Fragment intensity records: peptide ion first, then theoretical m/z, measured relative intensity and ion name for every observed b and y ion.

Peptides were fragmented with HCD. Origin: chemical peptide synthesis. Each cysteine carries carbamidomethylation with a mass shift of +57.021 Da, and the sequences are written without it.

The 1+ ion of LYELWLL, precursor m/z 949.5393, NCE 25
245.186=8 = y2
277.155=28 = b2
406.197=100 = b3
431.265=15 = y3
519.281=73 = b4
705.361=99 = b5
818.445=66 = b6

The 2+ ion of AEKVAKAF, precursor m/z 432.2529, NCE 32
166.086=100 = y1
201.087=42 = b2
237.123=34 = y2
329.182=13 = b3
332.213=49 = y6 2+
349.713=19 = b7 2+
365.218=42 = y3
396.734=10 = y7 2+
428.250=48 = b4
436.255=69 = y4
499.287=17 = b5
535.324=54 = y5
627.382=14 = b6
663.419=59 = y6
698.420=9 = b7

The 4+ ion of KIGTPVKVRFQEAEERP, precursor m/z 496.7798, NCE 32
116.071=20 = y1
242.186=4 = b2
272.172=13 = y2
376.241=1 = b10 3+
400.255=20 = b4
401.214=30 = y3
463.581=4 = y11 3+
496.604=5 = y12 3+
528.955=46 = y13 3+
530.257=16 = y4
562.637=5 = y14 3+
581.286=11 = y9 2+
581.644=6 = y15 3+
596.377=4 = b6
601.294=18 = y5
619.339=14 = y16 3+
630.820=58 = y10 2+
694.868=100 = y11 2+
730.337=6 = y6
744.402=29 = y12 2+
792.928=34 = y13 2+
843.452=4 = y14 2+
871.963=9 = y15 2+

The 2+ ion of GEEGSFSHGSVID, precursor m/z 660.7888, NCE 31
134.045=13 = y1
187.071=84 = b2
247.129=68 = y2
316.114=11 = b3
346.197=2 = y3
373.135=2 = b4
460.167=2 = b5
488.194=4 = b10 2+
537.728=5 = b11 2+
594.270=2 = b12 2+
627.310=8 = y6
714.342=10 = y7
831.327=5 = b8
861.410=12 = y8
948.442=10 = y9
975.380=32 = b10
1005.464=31 = y10
1074.449=100 = b11
1134.506=18 = y11
1187.533=4 = b12

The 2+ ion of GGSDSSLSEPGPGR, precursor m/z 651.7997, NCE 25
175.119=1 = y1
202.082=3 = b3
317.109=8 = b4
329.193=4 = y3
386.215=4 = y4
404.141=8 = b5
483.267=100 = y5
491.173=6 = b6
594.778=2 = y12 2+
604.257=10 = b7
612.310=20 = y6
691.289=4 = b8
699.342=51 = y7
812.426=17 = y8
820.332=11 = b9
899.458=15 = y9
974.406=1 = b11
986.490=9 = y10
1101.517=2 = y11